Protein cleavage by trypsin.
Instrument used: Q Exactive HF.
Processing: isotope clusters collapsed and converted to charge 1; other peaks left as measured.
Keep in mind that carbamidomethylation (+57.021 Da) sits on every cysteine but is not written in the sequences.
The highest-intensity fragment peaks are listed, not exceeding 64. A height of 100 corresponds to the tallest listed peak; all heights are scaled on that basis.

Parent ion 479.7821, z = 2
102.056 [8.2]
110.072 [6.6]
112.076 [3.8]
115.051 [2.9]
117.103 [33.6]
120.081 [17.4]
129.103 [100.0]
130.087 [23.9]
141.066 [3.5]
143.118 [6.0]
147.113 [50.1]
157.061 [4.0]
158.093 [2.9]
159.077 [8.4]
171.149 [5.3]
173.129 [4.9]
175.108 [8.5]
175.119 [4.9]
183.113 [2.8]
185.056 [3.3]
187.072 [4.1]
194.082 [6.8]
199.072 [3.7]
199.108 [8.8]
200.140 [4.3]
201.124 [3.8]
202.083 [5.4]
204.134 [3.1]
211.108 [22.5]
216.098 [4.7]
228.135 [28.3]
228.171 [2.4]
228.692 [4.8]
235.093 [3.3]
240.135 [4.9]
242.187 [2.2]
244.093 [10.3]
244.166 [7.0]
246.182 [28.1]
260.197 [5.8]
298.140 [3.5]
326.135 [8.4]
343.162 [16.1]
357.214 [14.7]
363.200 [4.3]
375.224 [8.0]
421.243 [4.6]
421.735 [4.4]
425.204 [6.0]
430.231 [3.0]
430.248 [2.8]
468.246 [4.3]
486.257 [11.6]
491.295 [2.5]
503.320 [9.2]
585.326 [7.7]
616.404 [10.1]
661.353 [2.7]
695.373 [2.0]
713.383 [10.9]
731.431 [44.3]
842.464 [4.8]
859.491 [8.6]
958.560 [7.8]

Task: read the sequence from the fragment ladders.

The precursor is at m/z 479.7821, its charge is 2+, and its neutral mass is 957.550 Da.

y ions in order from the C-terminus, measured from water plus a proton (19.018):
y1 147.113: +128.095 = K
y2 246.182: +99.069 = V
y3 375.224: +129.042 = E
y4 503.320: +128.096 = K
y5 616.404: +113.084 = L/I
y6 731.431: +115.027 = D
y7 859.491: +128.060 = Q
Last y ion to MH+: 99.07 = V

b series, N-terminal residue first, counted from a proton (1.007):
b2 228.135: +227.128 = possibly A + R, or L/I + N, or Q + V (order not shown)
b3 343.162: +115.027 = D
b 713.383: +370.221 = a gap, left open
Taking water and the last b ion from MH+ leaves 227.16 = possibly K + V (order not shown)

For the matched peptide, VQDIKEVK, the calculated mass is 957.549 Da. The mass differences alone cannot distinguish L from I.

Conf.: 0.99
Matched peaks: 102.06 = immonium E; 129.10 = y1-H2O; 130.09 = y1-NH3; 147.11 = y1; 200.14 = a2; 211.11 = b2-NH3; 216.10 = internal-QD-CO; 228.14 = b2; 228.17 = y2-H2O; 242.19 = internal-IK; 244.09 = internal-QD; 246.18 = y2; 326.14 = b3-NH3; 343.16 = b3; 357.21 = y3-H2O; 375.22 = y3; 421.24 = y7-H2O^2+; 421.74 = y7-NH3^2+; 430.25 = y7^2+; 486.26 = internal-DIKE; 503.32 = y4; 616.40 = y5; 695.37 = b6-H2O; 713.38 = b6; 731.43 = y6; 842.46 = y7-NH3; 859.49 = y7; 958.56 = precursor